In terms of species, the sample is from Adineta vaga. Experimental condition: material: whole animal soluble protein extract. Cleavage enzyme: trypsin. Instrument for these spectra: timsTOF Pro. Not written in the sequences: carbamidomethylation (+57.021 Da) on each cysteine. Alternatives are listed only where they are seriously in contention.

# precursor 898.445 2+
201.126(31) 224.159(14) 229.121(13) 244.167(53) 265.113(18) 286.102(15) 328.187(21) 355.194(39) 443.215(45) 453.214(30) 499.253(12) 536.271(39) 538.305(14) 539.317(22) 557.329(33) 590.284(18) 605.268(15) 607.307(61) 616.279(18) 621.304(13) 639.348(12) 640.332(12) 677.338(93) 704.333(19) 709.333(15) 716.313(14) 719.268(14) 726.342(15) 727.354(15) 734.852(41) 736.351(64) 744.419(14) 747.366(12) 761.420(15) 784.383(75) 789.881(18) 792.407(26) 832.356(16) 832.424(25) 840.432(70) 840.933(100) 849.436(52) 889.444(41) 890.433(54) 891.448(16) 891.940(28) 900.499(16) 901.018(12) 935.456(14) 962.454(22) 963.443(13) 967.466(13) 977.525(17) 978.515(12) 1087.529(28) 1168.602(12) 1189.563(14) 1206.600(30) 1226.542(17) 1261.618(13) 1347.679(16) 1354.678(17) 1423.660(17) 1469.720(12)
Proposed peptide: no peptide assigned